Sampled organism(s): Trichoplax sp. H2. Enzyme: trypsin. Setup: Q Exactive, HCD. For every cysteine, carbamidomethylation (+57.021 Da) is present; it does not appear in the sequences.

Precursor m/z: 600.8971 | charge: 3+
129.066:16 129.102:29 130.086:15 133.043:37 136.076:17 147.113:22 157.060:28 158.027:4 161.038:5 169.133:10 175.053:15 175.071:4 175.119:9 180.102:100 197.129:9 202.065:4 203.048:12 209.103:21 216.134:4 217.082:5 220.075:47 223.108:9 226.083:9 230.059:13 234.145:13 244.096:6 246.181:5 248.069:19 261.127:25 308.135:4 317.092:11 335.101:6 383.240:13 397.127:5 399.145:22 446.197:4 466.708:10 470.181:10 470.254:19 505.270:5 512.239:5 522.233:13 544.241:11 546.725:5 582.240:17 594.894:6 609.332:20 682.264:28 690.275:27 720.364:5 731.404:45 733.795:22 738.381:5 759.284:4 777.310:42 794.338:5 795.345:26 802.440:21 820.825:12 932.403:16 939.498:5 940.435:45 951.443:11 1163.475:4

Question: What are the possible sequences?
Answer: CSSSSEACHLCCQSK - 0.99

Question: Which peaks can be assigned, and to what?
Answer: {"y1-H2O": 129.102, "y1-NH3": 130.086, "a1": 133.043, "y1": 147.113, "int(SS-H2O)": 157.060, "int(SS)": 175.071, "y2-H2O": 216.134, "int(SE)": 217.082, "a2": 220.075, "b2-H2O": 230.059, "y2": 234.145, "b2": 248.069, "b3-H2O": 317.092, "b3": 335.101, "y7^2": 466.708, "y4": 522.233, "y8^2": 546.725, "y9^2": 582.240, "precursor-H2O^3": 594.894, "y5": 682.264, "y11^2": 690.275, "y12^2": 733.795, "y13^2": 777.310, "y6": 795.345, "y14^2": 820.825, "y7": 932.403, "y9": 1163.475}

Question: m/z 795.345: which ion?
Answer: m/z 795.345 is y6: the last 6 residues (LCCQSK), charge 1+.